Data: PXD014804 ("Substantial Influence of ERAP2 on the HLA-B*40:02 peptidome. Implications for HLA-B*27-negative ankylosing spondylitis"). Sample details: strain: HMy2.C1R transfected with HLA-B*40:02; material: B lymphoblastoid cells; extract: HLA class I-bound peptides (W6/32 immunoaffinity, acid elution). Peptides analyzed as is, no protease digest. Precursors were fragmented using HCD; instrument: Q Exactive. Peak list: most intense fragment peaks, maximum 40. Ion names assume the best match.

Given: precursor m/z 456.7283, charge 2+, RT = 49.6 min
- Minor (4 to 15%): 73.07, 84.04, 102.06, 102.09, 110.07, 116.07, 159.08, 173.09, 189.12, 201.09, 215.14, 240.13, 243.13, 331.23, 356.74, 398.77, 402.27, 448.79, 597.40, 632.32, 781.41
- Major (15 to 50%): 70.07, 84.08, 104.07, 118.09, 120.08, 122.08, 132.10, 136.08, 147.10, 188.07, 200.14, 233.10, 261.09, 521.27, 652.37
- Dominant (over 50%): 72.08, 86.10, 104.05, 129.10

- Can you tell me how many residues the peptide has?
  A total of 8 residues.

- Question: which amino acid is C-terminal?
  Leucine or isoleucine, written L/I.

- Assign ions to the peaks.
  132.10: y1
331.23: y3
402.27: y4
652.37: y6
781.41: y7
261.09: b2
233.10: a2
84.04: Imm-E-H2O
84.08: Imm-K-NH3
86.10: Imm-L/I
102.06: Imm-E
104.05: Imm-M
136.08: Imm-Y

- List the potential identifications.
  MESYAKAL
P(correct): 99%